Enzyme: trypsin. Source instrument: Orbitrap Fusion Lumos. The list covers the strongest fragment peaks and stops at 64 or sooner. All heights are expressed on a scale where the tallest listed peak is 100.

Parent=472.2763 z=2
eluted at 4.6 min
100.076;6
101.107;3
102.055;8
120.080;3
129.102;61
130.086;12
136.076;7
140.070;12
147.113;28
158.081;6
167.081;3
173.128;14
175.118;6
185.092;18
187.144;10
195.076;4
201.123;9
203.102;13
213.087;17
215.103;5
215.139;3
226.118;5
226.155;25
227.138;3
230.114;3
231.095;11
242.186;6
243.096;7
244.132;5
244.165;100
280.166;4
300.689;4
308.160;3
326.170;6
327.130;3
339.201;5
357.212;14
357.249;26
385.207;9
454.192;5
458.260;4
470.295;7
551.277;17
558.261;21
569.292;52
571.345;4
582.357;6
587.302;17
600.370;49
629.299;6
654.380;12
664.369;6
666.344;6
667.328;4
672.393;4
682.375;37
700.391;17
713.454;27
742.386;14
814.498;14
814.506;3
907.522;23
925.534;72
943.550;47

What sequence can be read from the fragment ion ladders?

Since the precursor at m/z 472.2763 has charge 2+, its neutral mass is 942.538 Da.

Stepping through the y ions from the C-terminus, beginning from water plus a proton (19.018):
y1 147.113: +128.095 = K
y2 244.165: +97.052 = P
y3 357.249: +113.084 = L/I
y5 600.370: +243.121 = a gap consistent with D + K, or R + S
y6 713.454: +113.084 = L/I
y7 814.506: +101.052 = T
Whole peptide (MH+) minus the last y ion: 129.04 = E

b series, reading in from the N-terminus, initial value a proton (1.007):
b2 231.095: +230.088 = a gap consistent with E + T
b(n) 587.302: +356.207 = a stretch of undetermined residues
b(n) 700.391: +113.089 = L/I
Last b ion to MH+ minus water: 225.14 = a gap consistent with K + P

Result: ETL(243.121 Da)LPK, incomplete where a mass is shown. Any L could be I.

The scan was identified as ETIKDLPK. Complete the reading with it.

243.121 Da is KD, whose residues add up to 243.122.
Calculated mass 942.539 Da; observed 942.538 Da.

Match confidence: 99%
What each peak is:
| m/z | ion |
|---|---|
| 244.165 | y2+ |
| 129.102 | y1-H2O+ |
| 569.292 | b5-H2O+ |
| 600.370 | y5+ |
| 943.550 | p+ |
| 682.375 | b6-H2O+ |
| 147.113 | y1+ |
| 713.454 | y6+ |
| 357.249 | y3+ |
| 226.155 | y2-H2O+ |
| 700.391 | b6+ |
| 587.302 | b5+ |
| 213.087 | b2-H2O+ |
| 357.212 | int. IKD |
| 203.102 | a2+ |
| 130.086 | y1-NH3+ |
| 231.095 | b2+ |
| 187.144 | int. TI-CO |
| 102.055 | a1+ |
| 470.295 | int. IKDL |
| 582.357 | y5-H2O+ |
| 242.186 | int. IK |
| 326.170 | b3-H2O+ |
| 458.260 | int. TIKD |
| 672.393 | a6+ |
| 300.689 | y5++ |
| 227.138 | y2-NH3+ |
| 814.506 | y7+ |
| 101.107 | imm(K) |
| 215.139 | int. TI |